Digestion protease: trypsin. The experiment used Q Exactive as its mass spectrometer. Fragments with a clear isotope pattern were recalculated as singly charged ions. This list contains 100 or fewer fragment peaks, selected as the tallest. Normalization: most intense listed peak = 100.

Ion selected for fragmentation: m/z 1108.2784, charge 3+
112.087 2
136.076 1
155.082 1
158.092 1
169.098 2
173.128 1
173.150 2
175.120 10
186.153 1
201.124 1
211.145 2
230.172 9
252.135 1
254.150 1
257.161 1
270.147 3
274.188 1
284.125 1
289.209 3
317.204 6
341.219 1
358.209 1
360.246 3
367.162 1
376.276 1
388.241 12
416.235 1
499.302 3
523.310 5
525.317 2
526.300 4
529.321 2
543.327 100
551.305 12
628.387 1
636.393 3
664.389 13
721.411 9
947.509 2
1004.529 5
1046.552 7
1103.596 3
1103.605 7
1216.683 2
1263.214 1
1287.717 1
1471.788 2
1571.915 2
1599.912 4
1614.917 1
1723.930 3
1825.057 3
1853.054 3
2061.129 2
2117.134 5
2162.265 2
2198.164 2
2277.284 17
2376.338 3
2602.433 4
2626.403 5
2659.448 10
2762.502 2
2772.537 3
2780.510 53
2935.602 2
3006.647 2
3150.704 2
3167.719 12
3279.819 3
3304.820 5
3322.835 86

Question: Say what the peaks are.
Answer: 175.120 y1, 274.188 y2, 543.327 y5, 1046.552 y10, 1723.930 y17, 2376.338 y24, 2602.433 y26, 2659.448 y27, 2772.537 y28, 2935.602 y29, 3006.647 y30, 317.204 b1, 388.241 b2, 551.305 b3, 664.389 b4, 721.411 b5, 947.509 b7, 1004.529 b8, 1103.596 b9, 1216.683 b10, 1287.717 b11, 1599.912 b14, 1853.054 b17, 2162.265 b20, 2277.284 b21, 2780.510 b26, 158.092 y1-NH3, 257.161 y2-NH3, 358.209 y3-NH3, 525.317 y5-H2O, 526.300 y5-NH3, 2762.502 b26-H2O, 289.209 a1, 360.246 a2, 523.310 a3, 636.393 a4, 1571.915 a14, 1825.057 a17, 3322.835 precursor, 155.082 int GP, 169.098 int PA, 173.128 int TV-CO, 201.124 int TV, 211.145 int PL, 252.135 int PAT-H2O, 254.150 int PGV, 270.147 int PAT, 284.125 int GPE, 341.219 int GVLA, 112.087 immonium R-NH3, 136.076 immonium Y, 230.172 whole tag

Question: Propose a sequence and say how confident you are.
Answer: [+229.1629]-SAYLGPEGVLAGVRPGVPLVDSSTIDPATVR (confidence 0.99)

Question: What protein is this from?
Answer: 3-hydroxyisobutyrate dehydrogenase (mmsB, Q0K1Z3), residues 72 to 102.